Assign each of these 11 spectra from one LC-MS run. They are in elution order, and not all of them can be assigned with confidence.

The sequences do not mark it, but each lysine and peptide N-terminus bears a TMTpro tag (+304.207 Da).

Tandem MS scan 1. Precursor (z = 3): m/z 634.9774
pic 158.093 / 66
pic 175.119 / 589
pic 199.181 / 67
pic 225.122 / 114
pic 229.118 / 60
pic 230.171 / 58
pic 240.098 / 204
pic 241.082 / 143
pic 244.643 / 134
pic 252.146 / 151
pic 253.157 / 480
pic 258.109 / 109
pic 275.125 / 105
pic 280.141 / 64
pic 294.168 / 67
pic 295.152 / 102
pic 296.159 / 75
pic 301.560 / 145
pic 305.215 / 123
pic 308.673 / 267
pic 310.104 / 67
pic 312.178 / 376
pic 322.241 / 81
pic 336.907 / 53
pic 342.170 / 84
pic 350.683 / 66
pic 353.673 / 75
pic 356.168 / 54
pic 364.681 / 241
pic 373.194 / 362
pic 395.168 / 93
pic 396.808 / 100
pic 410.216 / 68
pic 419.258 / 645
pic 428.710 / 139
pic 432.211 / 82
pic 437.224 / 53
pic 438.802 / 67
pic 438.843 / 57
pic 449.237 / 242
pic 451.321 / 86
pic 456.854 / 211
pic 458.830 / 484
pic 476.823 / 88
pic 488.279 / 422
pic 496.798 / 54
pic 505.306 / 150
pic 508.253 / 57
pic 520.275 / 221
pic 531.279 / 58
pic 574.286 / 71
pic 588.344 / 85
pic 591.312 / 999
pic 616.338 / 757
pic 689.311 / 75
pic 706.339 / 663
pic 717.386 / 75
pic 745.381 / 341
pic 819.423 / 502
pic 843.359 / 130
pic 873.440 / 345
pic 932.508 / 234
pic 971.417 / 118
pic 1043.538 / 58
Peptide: NS[+79.9663]QEQLLDAAHHR
Probability correct: 99%
Other contenders: n/a
Explained peaks:
y1 +R 175.12
y2 +H 312.18
y3 +H 449.24
y3++ 225.12
y4 +A 520.28
y5 +A 591.31
y5++ 296.16
y6 +D 706.34
y6++ 353.67
y7 +L 819.42
y7++ 410.22
y8 +L 932.51
b1 +N 419.26
b4 +S[+79.9663]QE 843.36
b5 +Q 971.42
y1-NH3 158.09
y2-H2O 294.17
y2-NH3 295.15
y3-NH3 432.21
y5-NH3 574.29
y6-NH3 689.31
y9-NH3 1043.54
b2-H3PO4 488.28
b3-H3PO4 616.34
b4-H3PO4 745.38
b5-H3PO4 873.44
internal LD 229.12
internal QE-H2O 240.10
internal QE 258.11
internal HH 275.13
internal AAH 280.14
internal DAAH 395.17
intact tag 305.22

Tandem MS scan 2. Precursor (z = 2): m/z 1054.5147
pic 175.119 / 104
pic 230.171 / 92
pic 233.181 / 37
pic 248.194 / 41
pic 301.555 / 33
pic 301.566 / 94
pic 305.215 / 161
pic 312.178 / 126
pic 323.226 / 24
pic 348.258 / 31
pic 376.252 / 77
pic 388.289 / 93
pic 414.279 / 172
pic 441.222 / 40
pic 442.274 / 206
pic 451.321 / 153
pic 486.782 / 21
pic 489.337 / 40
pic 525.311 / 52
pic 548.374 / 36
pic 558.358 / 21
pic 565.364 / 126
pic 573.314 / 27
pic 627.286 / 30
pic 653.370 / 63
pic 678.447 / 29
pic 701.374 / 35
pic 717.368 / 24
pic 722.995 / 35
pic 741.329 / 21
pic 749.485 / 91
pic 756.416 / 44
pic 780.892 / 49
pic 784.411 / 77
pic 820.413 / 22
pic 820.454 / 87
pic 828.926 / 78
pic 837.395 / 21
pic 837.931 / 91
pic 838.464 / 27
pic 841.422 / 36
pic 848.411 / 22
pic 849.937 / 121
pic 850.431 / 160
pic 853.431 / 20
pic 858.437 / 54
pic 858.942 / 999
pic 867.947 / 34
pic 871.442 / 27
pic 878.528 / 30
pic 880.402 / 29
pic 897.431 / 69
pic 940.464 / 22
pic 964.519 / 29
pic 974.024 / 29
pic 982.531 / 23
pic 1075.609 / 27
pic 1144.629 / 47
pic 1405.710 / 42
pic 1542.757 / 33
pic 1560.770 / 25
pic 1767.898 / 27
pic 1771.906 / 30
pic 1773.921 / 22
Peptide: HMQM[+15.9949]SS[+79.9663]QEALNK
Probability correct: 75%
Other contenders: HMQM[+15.9949]S[+79.9663]SQEALNK [20%]
The peaks do not settle the modification site.
Explained peaks (top candidate):
y1 +K 451.32
y2 +N 565.36
y3 +L 678.45
y4 +A 749.49
y5 +E 878.53
b1 +H 442.27
b2 +M 573.31
b3 +Q 701.37
b4 +M[+15.9949] 848.41
y7-H3PO4 1075.61
b4-CH4SO 784.41
b5-CH4SO 871.44
a1 414.28
a4 820.41
intact tag 305.22

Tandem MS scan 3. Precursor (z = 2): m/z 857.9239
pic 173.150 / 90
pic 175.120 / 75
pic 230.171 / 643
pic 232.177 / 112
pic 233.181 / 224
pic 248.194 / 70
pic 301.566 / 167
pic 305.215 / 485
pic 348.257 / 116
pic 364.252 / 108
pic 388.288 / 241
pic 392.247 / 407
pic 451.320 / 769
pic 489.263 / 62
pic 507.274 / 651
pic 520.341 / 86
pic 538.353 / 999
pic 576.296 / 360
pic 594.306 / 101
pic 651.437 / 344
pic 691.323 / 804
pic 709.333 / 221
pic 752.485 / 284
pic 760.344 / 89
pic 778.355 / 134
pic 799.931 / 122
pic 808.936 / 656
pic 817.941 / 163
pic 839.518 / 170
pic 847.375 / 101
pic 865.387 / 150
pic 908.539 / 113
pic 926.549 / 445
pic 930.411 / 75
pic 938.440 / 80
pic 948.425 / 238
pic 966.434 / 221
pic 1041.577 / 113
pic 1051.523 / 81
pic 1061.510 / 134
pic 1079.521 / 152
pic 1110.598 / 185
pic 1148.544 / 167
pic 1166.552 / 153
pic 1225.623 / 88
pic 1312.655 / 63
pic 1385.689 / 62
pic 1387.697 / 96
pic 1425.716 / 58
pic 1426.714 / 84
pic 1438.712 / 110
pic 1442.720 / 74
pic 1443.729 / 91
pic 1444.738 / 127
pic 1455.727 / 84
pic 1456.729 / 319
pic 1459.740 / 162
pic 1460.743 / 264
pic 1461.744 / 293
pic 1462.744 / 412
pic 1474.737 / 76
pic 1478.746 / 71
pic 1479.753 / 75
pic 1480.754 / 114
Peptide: SDSDS[+79.9663]STLSK
Probability correct: 60%
Other contenders: SDS[+79.9663]DSSTLSK [40%]
The peaks do not settle the modification site.
Explained peaks (top candidate):
y1 +K 451.32
y2 +S 538.35
y3 +L 651.44
y4 +T 752.49
y5 +S 839.52
b1 +S 392.25
b2 +D 507.27
b3 +S 594.31
b4 +D 709.33
y2-H2O 520.34
y6-H3PO4 908.54
y8-H3PO4 1110.60
y9-H3PO4 1225.62
b2-H2O 489.26
b3-H2O 576.30
b4-H2O 691.32
b5-H3PO4 778.36
b6-H3PO4 865.39
b7-H3PO4 966.43
b8-H3PO4 1079.52
b9-H3PO4 1166.55
a1 364.25
precursor-H3PO4++ 808.94
intact tag 305.22

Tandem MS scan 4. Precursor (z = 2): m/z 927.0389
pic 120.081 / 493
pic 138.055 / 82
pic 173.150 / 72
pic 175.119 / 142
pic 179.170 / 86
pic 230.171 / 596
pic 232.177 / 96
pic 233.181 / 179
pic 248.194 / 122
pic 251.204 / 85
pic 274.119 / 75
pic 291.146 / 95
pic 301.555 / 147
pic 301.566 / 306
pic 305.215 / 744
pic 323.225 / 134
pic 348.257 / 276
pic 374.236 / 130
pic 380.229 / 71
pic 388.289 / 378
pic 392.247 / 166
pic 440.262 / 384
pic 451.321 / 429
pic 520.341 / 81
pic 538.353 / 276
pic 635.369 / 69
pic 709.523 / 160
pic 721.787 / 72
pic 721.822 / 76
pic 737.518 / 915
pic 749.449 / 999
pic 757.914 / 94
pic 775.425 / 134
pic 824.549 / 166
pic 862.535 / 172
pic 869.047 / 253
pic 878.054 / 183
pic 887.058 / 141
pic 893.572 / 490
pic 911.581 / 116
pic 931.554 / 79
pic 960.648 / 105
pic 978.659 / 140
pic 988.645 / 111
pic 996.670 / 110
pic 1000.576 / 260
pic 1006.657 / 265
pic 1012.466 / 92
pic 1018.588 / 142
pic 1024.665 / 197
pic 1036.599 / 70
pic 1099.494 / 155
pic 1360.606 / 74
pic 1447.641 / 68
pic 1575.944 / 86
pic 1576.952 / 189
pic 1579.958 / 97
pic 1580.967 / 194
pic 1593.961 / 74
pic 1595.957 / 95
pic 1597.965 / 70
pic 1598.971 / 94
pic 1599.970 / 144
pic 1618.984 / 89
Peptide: KSS[+79.9663]LPNSK
Probability correct: 99%
Other contenders: n/a
Explained peaks:
y1 +K 451.32
y2 +S 538.35
y4 +PN 749.45
y5 +L 862.54
b1 +K 737.52
b2 +S 824.55
y2-H2O 520.34
y3-NH3 635.37
y6-H3PO4 931.55
y7-H3PO4 1018.59
b3-H3PO4 893.57
b4-H3PO4 1006.66
a1 709.52
precursor-H3PO4++ 878.05
intact tag 305.22

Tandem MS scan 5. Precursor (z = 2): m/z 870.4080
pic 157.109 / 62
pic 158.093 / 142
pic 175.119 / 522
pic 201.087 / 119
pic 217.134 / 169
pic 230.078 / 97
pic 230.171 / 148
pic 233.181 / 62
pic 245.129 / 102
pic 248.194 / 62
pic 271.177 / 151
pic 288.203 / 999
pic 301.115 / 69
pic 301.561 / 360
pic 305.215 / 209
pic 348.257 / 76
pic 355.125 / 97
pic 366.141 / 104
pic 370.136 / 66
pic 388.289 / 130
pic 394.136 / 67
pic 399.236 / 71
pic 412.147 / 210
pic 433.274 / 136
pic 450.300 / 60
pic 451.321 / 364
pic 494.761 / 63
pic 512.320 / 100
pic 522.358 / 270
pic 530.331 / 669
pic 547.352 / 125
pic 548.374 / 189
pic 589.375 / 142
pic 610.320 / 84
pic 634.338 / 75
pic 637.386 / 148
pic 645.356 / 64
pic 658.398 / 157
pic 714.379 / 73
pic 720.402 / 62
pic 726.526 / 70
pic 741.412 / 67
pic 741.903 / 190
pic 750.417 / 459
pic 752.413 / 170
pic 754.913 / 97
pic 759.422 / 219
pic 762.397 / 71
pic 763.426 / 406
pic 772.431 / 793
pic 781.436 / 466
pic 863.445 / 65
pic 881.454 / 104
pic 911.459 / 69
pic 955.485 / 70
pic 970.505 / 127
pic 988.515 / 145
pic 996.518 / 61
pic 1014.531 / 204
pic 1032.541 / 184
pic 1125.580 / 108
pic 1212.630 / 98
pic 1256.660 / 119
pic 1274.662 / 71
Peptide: QRS[+79.9663]ATS[+79.9663]DLELR
Probability correct: 75%
Other contenders: QRSAT[+79.9663]S[+79.9663]DLELR [20%]
The peaks do not settle the modification site.
Explained peaks (top candidate):
y1 +R 175.12
y2 +L 288.20
y4 +LE 530.33
y5 +D 645.36
b1 +Q 433.27
b2 +R 589.38
y1-H2O 157.11
y1-NH3 158.09
y2-NH3 271.18
y3-H2O 399.24
y4-H2O 512.32
y6-H3PO4 714.38
b3-H3PO4 658.40
intact tag 305.22

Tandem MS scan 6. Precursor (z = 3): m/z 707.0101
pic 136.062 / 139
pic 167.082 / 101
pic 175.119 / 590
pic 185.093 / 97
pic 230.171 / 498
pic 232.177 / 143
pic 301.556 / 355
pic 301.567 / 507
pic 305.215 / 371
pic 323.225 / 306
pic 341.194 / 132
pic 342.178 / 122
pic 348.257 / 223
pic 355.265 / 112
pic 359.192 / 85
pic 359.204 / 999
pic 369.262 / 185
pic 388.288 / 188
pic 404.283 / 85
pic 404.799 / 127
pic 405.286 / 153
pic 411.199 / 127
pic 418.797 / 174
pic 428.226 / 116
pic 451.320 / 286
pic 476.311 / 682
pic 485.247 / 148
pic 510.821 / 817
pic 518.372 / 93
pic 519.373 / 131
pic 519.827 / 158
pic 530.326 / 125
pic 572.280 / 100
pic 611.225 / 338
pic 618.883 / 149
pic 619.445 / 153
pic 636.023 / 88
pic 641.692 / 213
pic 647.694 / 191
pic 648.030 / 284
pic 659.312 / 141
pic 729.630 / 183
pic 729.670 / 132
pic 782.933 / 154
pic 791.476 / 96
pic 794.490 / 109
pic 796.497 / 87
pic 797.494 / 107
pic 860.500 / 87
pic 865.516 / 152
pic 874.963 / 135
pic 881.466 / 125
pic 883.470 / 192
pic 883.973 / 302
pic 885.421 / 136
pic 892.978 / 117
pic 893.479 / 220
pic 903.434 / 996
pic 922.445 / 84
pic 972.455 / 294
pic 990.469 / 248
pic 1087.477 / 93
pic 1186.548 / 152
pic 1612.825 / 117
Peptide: KVDS[+79.9663]PFSSGS[+79.9663]PSR
Probability correct: 98%
Other contenders: n/a
Explained peaks:
y1 +R 175.12
y3 +PS 359.20
b1++ +K 369.26
b2++ +V 418.80
b3++ +D 476.31
y3-H2O 341.19
y3-NH3 342.18
y4-H3PO4 428.23
y5-H3PO4 485.25
y6-H3PO4 572.28
y7-H3PO4 659.31
y9-H3PO4 903.43
b4-H3PO4++ 510.82
intact tag 305.22

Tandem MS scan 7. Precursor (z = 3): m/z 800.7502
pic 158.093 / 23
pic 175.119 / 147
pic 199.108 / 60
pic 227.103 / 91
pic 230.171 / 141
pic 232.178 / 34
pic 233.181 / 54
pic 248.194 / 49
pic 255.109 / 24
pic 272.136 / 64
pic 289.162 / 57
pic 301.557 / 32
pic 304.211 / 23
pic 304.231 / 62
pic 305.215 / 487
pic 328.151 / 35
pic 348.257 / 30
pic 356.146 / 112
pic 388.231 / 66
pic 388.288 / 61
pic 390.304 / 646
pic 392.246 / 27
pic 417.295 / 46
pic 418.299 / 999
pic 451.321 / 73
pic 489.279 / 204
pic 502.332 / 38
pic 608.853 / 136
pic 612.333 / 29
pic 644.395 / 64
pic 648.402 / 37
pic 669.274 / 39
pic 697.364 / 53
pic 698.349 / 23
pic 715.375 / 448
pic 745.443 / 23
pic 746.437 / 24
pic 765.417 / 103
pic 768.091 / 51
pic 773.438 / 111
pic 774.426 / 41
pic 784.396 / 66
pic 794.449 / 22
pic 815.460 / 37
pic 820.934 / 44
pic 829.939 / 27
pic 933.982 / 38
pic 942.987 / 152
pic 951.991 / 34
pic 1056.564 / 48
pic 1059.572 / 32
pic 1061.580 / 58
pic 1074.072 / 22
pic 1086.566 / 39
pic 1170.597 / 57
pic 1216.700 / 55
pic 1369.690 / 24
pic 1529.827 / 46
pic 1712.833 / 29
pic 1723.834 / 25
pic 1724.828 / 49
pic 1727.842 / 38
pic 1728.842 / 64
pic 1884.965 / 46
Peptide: IPEEPTDKS[+79.9663]PETVNR
Probability correct: 99%
Other contenders: n/a
Explained peaks:
y1 +R 175.12
y2 +N 289.16
y3 +V 388.23
y4 +T 489.28
y6 +PE 715.38
b1 +I 418.30
b3 +PE 644.40
b4 +E 773.44
b7 +PTD 1086.57
y1-NH3 158.09
y2-NH3 272.14
y6-H2O 697.36
y6-NH3 698.35
y7-H3PO4 784.40
y8-H3PO4 1216.70
y8-H3PO4++ 608.85
y11-H3PO4 1529.83
y11-H3PO4++ 765.42
y12-H3PO4++ 829.94
y14-H3PO4 1884.97
y14-H3PO4++ 942.99
b9-H3PO4++ 794.45
a1 390.30
a4 745.44
precursor-H3PO4+++ 768.09
internal PT 199.11
internal PE 227.10
internal EPT 328.15
internal PEE 356.15
internal PEEPTD 669.27
internal PTDK 746.44
intact tag 305.22

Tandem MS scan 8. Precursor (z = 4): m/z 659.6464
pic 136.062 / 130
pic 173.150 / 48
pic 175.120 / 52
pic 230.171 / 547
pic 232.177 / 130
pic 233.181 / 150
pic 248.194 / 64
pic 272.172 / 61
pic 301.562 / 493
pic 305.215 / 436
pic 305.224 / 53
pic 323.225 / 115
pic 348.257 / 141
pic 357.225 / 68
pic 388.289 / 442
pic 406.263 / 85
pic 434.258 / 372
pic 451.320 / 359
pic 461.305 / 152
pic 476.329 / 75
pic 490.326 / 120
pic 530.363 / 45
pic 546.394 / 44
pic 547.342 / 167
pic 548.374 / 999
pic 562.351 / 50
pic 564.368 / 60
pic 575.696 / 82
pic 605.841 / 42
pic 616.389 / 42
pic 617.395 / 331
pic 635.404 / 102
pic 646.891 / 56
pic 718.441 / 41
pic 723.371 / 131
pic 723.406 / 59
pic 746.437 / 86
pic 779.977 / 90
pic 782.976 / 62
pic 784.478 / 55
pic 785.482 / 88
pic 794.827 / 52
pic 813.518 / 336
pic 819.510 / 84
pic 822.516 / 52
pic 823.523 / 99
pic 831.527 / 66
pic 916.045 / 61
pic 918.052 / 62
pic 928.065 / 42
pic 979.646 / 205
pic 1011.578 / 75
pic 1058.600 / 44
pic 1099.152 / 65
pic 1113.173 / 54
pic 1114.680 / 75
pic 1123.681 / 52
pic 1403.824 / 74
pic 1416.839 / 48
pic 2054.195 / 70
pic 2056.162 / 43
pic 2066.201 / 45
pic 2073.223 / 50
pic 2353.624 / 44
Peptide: EIKPSEKPVS[+79.9663]PK
Probability correct: 85%
Other contenders: EIKPS[+79.9663]EKPVSPK [15%]
The peaks do not settle the modification site.
Explained peaks (top candidate):
y1 +K 451.32
y2 +P 548.37
b1 +E 434.26
b2 +I 547.34
b3 +K 979.65
b3++ 490.33
b6++ +PSE 646.89
b7+++ +K 575.70
y2-H2O 530.36
y3-H3PO4 617.40
y5-H3PO4 813.52
y9-H3PO4++ 779.98
a1 406.26
internal KPSE 746.44
intact tag 305.22

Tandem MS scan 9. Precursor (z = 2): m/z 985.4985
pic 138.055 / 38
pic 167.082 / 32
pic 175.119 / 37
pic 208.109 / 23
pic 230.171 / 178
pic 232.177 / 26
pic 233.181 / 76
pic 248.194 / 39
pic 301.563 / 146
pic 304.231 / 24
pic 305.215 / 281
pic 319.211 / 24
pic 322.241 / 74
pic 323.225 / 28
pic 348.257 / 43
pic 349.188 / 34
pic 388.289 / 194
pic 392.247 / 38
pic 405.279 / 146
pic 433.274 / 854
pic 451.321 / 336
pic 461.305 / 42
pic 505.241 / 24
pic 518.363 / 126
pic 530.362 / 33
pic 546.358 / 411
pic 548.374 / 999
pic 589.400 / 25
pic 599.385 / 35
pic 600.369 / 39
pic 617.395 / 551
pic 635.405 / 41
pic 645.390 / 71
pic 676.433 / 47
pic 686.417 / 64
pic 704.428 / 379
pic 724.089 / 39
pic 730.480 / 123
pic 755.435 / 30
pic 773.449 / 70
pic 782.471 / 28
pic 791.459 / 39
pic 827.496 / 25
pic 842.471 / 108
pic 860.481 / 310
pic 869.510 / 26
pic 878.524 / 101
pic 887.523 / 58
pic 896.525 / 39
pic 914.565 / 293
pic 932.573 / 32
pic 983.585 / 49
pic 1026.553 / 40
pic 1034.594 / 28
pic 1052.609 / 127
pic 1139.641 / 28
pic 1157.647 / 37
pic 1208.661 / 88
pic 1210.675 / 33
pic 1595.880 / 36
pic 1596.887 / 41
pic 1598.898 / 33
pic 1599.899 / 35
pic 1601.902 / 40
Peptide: QIASSS[+79.9663]PSLS[+79.9663]PK
Probability correct: 90%
Other contenders: QIASSS[+79.9663]PS[+79.9663]LSPK [5%]
The peaks do not settle the modification site.
Explained peaks (top candidate):
y1 +K 451.32
y2 +P 548.37
b1 +Q 433.27
b2 +I 546.36
b3 +A 617.40
b4 +S 704.43
b5 +S 791.46
y2-H2O 530.36
y4-H3PO4 730.48
y6-H3PO4 914.57
b3-H2O 599.39
b3-NH3 600.37
b4-H2O 686.42
b5-H2O 773.45
b6-H3PO4 860.48
b9-H3PO4 1157.65
a1 405.28
a2 518.36
a3 589.40
a4 676.43
intact tag 305.22

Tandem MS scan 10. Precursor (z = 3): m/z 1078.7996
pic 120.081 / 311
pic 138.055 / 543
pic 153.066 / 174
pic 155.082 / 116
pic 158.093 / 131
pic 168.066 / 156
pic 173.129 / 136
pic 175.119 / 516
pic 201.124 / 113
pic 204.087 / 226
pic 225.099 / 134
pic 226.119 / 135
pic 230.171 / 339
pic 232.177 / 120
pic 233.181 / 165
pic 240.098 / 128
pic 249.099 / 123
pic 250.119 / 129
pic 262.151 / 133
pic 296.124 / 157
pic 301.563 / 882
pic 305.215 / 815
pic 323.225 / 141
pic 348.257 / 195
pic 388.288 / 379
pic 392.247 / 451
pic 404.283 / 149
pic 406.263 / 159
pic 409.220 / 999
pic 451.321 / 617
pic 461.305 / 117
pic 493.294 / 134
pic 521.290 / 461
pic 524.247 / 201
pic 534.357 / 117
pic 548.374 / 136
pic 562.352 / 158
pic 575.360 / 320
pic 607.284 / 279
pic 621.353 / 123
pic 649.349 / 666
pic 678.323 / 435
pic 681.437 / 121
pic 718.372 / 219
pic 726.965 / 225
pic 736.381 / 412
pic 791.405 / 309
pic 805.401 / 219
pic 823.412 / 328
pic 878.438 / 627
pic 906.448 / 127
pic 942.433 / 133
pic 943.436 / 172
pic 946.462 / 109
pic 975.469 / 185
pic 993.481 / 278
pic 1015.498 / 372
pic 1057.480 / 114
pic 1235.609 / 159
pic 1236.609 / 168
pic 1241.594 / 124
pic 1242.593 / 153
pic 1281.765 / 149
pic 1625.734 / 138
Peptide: SEQSSMS[+79.9663]IEFGQESPEHSFAMDFSR
Probability correct: 80%
Other contenders: n/a
Explained peaks:
y1 +R 175.12
y2 +S 262.15
y3 +F 409.22
y4 +D 524.25
b1 +S 392.25
b2 +E 521.29
b3 +Q 649.35
b4 +S 736.38
b5 +S 823.41
y1-NH3 158.09
b4-H2O 718.37
b5-H2O 805.40
a2 493.29
a3 621.35
immonium F 120.08
intact tag 305.22

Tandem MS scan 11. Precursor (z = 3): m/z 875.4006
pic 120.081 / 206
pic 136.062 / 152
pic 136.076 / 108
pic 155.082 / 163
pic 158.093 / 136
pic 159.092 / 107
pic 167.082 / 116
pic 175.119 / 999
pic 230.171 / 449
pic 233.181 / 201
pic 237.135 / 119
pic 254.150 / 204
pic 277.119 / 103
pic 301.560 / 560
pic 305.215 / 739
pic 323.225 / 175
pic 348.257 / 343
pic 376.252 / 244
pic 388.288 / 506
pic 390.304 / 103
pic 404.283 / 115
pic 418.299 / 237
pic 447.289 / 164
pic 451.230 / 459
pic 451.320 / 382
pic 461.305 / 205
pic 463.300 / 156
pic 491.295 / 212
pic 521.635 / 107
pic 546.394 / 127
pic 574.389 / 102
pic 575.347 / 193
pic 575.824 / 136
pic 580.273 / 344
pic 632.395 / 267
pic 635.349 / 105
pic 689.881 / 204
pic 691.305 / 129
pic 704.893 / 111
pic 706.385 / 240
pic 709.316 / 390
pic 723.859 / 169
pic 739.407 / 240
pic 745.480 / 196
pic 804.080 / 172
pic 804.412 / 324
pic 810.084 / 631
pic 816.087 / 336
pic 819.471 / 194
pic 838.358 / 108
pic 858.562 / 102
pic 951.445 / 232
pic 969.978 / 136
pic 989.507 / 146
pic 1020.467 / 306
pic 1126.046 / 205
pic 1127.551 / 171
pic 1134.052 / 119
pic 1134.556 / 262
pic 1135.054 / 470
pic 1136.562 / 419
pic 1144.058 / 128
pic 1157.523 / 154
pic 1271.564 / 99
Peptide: WGSALLS[+79.9663]RNHS[+79.9663]LEEEFER
Probability correct: 99%
Other contenders: n/a
Explained peaks:
y1 +R 175.12
y3 +FE 451.23
y4 +E 580.27
y5 +E 709.32
y6 +E 838.36
y7 +L 951.45
b1 +W 491.30
b3 +GS 635.35
b4 +A 706.39
b5 +L 819.47
y1-NH3 158.09
y5-H2O 691.31
y8-H3PO4 1020.47
y9-H3PO4 1157.52
y10-H3PO4 1271.56
b10-H3PO4++ 704.89
a1 463.30
immonium F 120.08
immonium W 159.09
intact tag 305.22

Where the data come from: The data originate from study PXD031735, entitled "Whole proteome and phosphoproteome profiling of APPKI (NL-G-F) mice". Sampled organism(s): Mus musculus. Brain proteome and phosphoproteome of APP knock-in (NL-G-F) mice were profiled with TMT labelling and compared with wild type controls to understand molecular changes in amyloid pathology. Sample conditions: material: brain. Protease: trypsin. Measured on Q Exactive HF (HCD).